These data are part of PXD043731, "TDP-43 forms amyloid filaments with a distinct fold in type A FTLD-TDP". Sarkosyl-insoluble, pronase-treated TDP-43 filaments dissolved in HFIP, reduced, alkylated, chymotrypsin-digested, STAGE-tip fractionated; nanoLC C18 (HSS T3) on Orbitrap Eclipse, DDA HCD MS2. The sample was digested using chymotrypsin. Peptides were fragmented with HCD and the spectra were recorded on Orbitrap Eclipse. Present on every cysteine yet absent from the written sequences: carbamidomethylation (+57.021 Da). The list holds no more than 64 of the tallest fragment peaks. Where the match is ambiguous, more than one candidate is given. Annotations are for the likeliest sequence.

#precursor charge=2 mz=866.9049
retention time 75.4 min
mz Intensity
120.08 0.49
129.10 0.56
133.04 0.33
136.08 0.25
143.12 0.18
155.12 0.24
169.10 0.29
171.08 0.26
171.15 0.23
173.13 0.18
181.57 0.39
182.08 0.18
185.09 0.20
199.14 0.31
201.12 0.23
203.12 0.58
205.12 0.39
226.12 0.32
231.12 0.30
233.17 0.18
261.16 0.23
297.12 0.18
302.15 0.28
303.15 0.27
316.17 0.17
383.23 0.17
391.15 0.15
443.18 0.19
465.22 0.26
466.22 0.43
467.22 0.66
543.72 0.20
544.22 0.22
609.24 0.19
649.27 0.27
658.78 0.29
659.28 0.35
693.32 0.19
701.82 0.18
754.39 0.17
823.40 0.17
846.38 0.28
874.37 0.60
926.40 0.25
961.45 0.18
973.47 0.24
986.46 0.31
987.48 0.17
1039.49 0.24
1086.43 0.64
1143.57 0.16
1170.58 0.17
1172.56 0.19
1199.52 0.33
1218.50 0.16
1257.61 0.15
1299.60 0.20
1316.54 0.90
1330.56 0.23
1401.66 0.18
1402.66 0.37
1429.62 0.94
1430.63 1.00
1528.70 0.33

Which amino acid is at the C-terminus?
Serine (S)

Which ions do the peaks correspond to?
y2	205.12
y10	1143.57
b2	231.12
b3	391.15
b7	874.37
b11	1316.54
b11^2	658.78
b12	1429.62
b13	1528.70
a2	203.12
a7	846.38
internal-PTED	443.18
Imm-F	120.08
Imm-C(cam)	133.04
b11^2 13C	659.28
b12 13C	1430.63

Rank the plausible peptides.
1) VMCAQFHPTEDLVVS, probability 99%

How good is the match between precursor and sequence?
Calc. m/z 866.9053, error -0.5 ppm.

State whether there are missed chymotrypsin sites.
n = 2; after F6 and L12.

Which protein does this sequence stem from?
Coatomer subunit alpha (COPA, P53621), residues 138 to 152.

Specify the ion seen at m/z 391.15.
The peak at m/z 391.15 is assigned to b3, which represents the first 3 residues (VMC), charge 1+.